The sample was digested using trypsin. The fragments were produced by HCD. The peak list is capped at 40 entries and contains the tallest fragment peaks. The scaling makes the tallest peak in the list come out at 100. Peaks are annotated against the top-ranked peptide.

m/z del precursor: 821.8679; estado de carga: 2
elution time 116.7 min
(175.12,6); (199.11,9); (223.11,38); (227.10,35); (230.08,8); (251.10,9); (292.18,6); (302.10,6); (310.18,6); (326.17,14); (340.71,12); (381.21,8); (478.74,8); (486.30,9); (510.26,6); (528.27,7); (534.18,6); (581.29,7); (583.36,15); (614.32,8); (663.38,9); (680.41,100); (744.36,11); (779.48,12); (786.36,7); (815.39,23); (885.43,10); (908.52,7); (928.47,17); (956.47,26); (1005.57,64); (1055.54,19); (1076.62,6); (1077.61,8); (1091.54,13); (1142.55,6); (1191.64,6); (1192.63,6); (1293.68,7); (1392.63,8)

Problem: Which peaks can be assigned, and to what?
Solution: y2 at 310.18, y3 at 381.21, y4 at 510.26, y5 at 581.29, y6 at 744.36, y7 at 815.39, y8 at 928.47, y9 at 1091.54, y12 at 1392.63, b2 at 251.10, b5-H2O at 534.18, a2 at 223.11, internal DDA at 302.10

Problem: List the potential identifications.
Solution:
- SYDDAYIAYAEAYK	99%

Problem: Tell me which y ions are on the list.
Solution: y2, y3, y4, y5, y6, y7, y8, y9 and y12.

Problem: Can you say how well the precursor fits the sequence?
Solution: Since the calculated m/z is 821.8672, the error works out to +0.8 ppm.

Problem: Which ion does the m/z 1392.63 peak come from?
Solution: What appears at m/z 1392.63 is y12, namely the last 12 residues (DDAYIAYAEAYK), charge 1+.